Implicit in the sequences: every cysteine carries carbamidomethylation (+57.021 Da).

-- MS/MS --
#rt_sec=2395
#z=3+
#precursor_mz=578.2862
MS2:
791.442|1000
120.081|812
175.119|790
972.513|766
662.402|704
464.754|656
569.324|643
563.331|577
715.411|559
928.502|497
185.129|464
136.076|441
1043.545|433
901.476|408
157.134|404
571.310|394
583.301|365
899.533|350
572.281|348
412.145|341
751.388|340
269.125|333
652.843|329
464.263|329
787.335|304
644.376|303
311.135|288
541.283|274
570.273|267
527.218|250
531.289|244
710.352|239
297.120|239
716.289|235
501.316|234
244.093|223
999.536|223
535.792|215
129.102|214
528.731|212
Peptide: QGGADYAAAHEVVAFAR (almost certain, 99%)
Modified residues: none | Elemental formula: C76H113N23O24 | Theoretical neutral mass: 1731.8329 Da | Error: +2.2 ppm | Intensity explained: 55% | Bonds covered: 11 of 16 | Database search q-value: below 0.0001 | Precursor neutral mass: 1731.837 Da
Fragment annotation: Imm-F = 120.081 | Imm-Y = 136.076 | y1+ = 175.119 | int GAD = 244.093 | b4-NH3+ = 297.120 | b5-NH3+ = 412.145 | y4+ = 464.263 | y8++ = 464.754 | b11-H2O++ = 527.218 | y10++ = 535.792 | y5+ = 563.331 | y11++ = 571.310 | precursor-H2O+++ = 572.281 | y12++ = 652.843 | y6+ = 662.402 | y13++ = 710.352 | b9-H2O+ = 787.335 | y7+ = 791.442 | y8+ = 928.502 | y9+ = 999.536
Apparently also in the isolation window: QQAIALGLGER (2+), giving y5+ = 531.289 | y6+ = 644.376 | y7+ = 715.411 | y9+ = 899.533

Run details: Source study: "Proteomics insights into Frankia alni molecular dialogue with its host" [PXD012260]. Sample from Frankia alni ACN14a. Recorded for this sample: strain: ACN14a. Proteins were digested with trypsin. The data come from Q Exactive.